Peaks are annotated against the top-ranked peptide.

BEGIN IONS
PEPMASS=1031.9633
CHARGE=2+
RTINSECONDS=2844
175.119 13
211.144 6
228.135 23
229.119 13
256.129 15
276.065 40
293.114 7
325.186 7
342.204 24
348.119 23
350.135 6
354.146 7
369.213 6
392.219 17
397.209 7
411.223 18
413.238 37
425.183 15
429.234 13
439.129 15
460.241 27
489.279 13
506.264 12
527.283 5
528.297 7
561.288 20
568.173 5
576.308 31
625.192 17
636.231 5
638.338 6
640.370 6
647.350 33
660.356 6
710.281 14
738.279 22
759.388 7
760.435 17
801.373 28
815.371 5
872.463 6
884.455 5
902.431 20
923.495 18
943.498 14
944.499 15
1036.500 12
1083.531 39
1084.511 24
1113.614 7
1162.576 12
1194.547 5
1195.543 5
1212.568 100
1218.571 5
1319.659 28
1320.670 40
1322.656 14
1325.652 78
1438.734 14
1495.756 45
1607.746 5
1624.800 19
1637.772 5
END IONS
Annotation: 1212.568 = y10; 1325.652 = y11; 1495.756 = y13; 276.065 = b2; 1083.531 = y9; 413.238 = int. EGLI; 647.350 = y6; 576.308 = y5; 738.279 = b6; 1624.800 = y14; 923.495 = y8; 625.192 = b5; 760.435 = y7; 439.129 = b3; 710.281 = a6; 1438.734 = y12; 175.119 = y1; 489.279 = y4; 293.114 = int. YE; 350.135 = int. YEG; 1195.543 = y10-NH3; 568.173 = b4; 1194.547 = y10-H2O
Suggested sequence: DC(cam)YEGLIEC(cam)YLASNSIR, 99%
Mods: carbamidomethylation on C2 and carbamidomethylation on C9
Molecular formula: C87H135N23O31S2
Monoisotopic mass: 2061.9136 Da
Error: -0.7 ppm
Matched intensity: 52%
Precursor neutral mass: 2061.912 Da
Residues whose order the peaks leave open: D1-C2, N14-I16

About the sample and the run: The specimen is from Homo sapiens. MS/MS fragmentation: HCD.